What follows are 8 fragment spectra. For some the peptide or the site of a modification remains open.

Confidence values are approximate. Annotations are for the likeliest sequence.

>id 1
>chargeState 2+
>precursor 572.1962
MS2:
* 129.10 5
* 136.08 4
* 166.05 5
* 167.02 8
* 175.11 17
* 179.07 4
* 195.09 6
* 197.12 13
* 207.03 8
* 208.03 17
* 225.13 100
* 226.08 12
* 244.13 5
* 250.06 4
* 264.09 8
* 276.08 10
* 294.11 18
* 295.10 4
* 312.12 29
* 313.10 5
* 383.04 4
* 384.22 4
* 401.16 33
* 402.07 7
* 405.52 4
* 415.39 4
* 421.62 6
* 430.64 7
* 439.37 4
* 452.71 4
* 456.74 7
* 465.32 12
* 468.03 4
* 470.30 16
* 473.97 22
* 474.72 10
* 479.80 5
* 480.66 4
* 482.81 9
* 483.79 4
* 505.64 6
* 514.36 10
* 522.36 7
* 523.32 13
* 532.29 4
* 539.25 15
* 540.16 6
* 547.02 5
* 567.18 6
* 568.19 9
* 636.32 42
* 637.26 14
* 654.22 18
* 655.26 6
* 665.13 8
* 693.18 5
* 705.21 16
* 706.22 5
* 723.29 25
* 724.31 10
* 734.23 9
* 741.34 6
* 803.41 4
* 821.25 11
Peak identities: 225.13 is b2 | 401.16 is y3 | 312.12 is b3 | 294.11 is b3-H2O | 175.11 is y1 | 470.30 is y4-H3PO4 | 523.32 is precursor-H3PO4(2+) | 197.12 is a2 | 821.25 is y7-H3PO4 | 734.23 is y6-H3PO4 | 568.19 is y4 | 207.03 is b2-H2O | 402.07 is y3 iso1
Sequences that fit:
1. SHSPS(ph)S(ph)PER: 50%
2. SHS(ph)PSS(ph)PER: 45%
Localization is not certain.

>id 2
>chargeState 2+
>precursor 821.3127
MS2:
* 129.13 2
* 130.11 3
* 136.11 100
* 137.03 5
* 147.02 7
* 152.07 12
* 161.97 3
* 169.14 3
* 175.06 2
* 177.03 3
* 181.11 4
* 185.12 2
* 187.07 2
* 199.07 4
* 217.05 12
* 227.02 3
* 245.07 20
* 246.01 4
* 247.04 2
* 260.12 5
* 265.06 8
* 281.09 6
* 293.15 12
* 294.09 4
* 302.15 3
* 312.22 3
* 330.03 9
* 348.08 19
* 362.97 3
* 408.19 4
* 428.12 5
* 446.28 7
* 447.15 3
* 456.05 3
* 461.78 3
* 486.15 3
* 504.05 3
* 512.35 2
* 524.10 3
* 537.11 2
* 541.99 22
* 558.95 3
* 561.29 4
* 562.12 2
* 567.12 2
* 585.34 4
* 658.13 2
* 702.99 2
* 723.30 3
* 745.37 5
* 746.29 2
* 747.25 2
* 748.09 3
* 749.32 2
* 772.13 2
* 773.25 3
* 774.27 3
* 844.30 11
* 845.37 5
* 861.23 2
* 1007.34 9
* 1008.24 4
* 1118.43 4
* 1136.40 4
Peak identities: 136.11 is immonium Y | 245.07 is b2 | 217.05 is a2 | 844.30 is y8-H3PO4 | 1007.34 is y9-H3PO4 | 147.02 is y1 | 446.28 is y4 | 745.37 is y7-H3PO4 | 845.37 is y8-H3PO4 iso1 | 260.12 is y2 | 1008.24 is y9-H3PO4 iso1 | 561.29 is y5 | 408.19 is b3 | 130.11 is y1-NH3 | 227.02 is b2-H2O | 447.15 is y4 iso1 | 746.29 is y7-H3PO4 iso1 | 537.11 is b4 | 129.13 is y1-H2O | 562.12 is y5 iso1
Sequences that fit:
1. DEYEYVS(ph)DDGELK: 98%
Theoretical neutral mass: 1640.6131 Da; Mass error: -1.4 ppm; Backbone bonds with an ion: 7 of 12

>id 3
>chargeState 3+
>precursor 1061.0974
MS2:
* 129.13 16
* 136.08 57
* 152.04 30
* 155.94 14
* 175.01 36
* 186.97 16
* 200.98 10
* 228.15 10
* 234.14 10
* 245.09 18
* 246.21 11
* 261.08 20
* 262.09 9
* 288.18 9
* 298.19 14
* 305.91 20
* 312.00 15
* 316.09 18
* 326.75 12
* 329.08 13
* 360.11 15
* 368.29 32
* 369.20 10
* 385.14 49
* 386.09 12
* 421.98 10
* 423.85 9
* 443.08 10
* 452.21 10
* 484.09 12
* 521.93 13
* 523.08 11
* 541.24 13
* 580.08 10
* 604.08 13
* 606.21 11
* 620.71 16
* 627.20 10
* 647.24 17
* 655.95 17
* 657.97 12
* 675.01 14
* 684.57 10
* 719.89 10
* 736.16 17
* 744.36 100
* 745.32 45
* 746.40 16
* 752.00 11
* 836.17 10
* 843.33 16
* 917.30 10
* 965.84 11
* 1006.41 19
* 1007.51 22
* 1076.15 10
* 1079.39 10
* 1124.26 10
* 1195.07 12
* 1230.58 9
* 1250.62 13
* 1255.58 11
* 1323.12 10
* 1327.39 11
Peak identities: no assignments
Sequences that fit: unknown

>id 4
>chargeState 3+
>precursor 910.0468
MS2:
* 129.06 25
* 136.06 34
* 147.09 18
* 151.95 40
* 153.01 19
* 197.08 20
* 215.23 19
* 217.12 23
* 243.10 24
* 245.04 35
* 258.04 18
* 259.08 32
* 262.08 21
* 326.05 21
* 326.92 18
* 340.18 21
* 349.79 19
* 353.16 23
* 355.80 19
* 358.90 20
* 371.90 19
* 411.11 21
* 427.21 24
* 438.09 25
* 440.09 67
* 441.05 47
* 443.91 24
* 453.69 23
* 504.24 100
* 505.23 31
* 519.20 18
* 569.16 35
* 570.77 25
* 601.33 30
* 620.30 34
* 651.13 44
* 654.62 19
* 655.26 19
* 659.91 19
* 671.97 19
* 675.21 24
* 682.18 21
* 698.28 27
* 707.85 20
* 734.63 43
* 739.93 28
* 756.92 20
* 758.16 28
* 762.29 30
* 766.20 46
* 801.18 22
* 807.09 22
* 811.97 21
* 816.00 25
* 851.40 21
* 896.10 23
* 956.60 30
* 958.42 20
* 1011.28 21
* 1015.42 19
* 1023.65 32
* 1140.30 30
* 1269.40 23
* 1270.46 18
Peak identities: no assignments
Sequences that fit: no reliable match

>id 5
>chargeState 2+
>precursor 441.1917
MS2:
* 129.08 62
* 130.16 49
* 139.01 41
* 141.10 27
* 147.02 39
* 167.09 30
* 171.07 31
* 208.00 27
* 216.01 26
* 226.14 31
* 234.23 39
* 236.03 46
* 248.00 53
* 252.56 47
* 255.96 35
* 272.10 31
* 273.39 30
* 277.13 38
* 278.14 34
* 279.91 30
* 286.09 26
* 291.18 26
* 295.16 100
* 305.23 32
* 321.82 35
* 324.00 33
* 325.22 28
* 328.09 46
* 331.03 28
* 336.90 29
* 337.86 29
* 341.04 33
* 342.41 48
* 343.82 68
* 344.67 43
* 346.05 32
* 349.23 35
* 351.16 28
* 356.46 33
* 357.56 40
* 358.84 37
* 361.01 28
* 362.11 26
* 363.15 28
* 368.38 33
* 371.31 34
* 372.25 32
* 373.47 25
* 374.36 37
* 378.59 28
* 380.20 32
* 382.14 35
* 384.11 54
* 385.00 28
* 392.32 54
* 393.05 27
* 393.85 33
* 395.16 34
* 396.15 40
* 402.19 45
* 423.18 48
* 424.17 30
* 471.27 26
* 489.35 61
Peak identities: 295.16 is b3-H3PO4 | 489.35 is y5 | 392.32 is precursor-H3PO4(2+) | 402.19 is y4 | 234.23 is y2 | 147.02 is y1 | 305.23 is y3 | 167.09 is b2-H3PO4 | 393.05 is b3 | 471.27 is y5-H2O
Sequences that fit:
1. S(ph)PQSPASK: 98%
Theoretical neutral mass: 880.3692 Da; Mass error: -0.4 ppm; Backbone bonds with an ion: 5 of 7

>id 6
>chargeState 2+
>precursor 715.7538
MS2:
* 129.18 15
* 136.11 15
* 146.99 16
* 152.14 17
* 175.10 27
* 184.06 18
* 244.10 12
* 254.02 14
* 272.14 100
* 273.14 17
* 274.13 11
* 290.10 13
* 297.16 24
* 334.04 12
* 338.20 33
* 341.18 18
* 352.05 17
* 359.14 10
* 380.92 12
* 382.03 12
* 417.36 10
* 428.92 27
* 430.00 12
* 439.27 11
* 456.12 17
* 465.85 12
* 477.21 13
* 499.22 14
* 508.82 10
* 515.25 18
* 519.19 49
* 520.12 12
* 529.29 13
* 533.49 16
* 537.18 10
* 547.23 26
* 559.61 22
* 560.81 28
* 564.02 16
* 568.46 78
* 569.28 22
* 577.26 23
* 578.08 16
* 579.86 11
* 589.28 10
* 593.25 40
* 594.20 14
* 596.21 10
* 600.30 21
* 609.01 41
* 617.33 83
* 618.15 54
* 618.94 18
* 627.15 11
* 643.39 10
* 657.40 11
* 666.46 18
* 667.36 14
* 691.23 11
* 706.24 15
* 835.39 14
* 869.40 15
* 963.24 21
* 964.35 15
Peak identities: 272.14 is y2 | 593.25 is y5-H3PO4 | 175.10 is y1 | 184.06 is b3-H3PO4 | 341.18 is y3-H3PO4 or a4 | 456.12 is y4-H3PO4 | 835.39 is y7-H3PO4 | 254.02 is a3 | 594.20 is y5-H3PO4 iso1 | 529.29 is b6-H3PO4 | 439.27 is y3 | 627.15 is b6 | 691.23 is y5 | 537.18 is y4-NH3
Sequences that fit:
1. GGS(ph)SEELHDS(ph)PR: 65%
2. GGSS(ph)EELHDS(ph)PR: 30%
Localization is not certain.

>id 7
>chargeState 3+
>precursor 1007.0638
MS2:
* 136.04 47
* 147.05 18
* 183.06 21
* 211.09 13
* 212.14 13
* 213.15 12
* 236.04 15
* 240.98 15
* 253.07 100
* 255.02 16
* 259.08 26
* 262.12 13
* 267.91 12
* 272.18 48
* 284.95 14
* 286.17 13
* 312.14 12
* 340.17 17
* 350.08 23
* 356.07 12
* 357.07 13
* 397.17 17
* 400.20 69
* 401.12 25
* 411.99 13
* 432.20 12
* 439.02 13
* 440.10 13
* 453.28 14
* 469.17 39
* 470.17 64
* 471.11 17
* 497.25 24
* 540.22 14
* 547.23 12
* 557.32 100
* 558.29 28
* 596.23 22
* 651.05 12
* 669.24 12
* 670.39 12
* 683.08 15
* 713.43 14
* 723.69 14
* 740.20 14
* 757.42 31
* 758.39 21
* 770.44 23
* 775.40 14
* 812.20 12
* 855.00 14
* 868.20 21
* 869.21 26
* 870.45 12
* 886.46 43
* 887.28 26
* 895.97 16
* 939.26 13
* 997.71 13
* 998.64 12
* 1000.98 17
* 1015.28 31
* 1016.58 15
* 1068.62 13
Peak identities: 557.32 is y5 | 253.07 is b2 | 400.20 is b3 | 470.17 is y4 | 272.18 is y2 | 886.46 is y8 | 469.17 is a4 | 757.42 is y7 | 558.29 is y5 iso1 | 887.28 is y8 iso1 | 401.12 is b3 iso1 | 497.25 is b4 | 471.11 is y4 iso1 | 540.22 is y5-NH3 | 453.28 is y4-NH3 | 670.39 is y6
Sequences that fit:
1. DHFPIEEAEEEDTS(ph)S(ph)QEESISPTPR: 40%
2. DHFPIEEAEEEDT(ph)S(ph)SQEESISPTPR: 30%
3. DHFPIEEAEEEDT(ph)SS(ph)QEESISPTPR: 25%
Localization is not certain.

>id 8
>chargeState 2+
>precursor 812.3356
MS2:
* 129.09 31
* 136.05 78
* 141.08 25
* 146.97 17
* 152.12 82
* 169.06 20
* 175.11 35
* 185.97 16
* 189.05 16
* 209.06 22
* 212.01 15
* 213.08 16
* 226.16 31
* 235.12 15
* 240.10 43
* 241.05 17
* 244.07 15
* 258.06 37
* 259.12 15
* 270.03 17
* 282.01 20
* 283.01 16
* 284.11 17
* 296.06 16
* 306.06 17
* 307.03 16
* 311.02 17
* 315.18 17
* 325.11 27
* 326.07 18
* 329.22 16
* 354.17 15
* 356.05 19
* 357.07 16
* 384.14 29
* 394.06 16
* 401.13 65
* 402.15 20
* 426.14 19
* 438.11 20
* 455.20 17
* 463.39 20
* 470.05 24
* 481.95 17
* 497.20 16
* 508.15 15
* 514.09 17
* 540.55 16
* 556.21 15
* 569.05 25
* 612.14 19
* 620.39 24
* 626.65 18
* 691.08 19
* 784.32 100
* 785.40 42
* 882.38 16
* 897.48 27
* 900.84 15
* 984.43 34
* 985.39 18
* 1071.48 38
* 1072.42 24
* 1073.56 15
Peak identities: 784.32 is y7-H3PO4 | 401.13 is y3 | 785.40 is y7-H3PO4 iso1 | 1071.48 is y10-H3PO4 | 258.06 is b3-H3PO4 | 175.11 is y1 | 984.43 is y9-H3PO4 | 384.14 is y3-NH3 | 897.48 is y8-H3PO4 | 1072.42 is y10-H3PO4 iso1 | 402.15 is y3 iso1 | 356.05 is b3 | 985.39 is y9-H3PO4 iso1 | 455.20 is b4 | 882.38 is y7 | 189.05 is b2
Sequences that fit:
1. TSS(ph)VSSISQVS(ph)PER: 80%
2. TS(ph)SVSSISQVS(ph)PER: 15%
Localization is not certain.

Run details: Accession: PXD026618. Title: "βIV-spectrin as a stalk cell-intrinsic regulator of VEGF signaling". Species sampled: Mus musculus. Mass spectrometer used: Orbitrap Fusion Lumos. Fragments were measured at unit resolution, so match them within 0.5 m/z.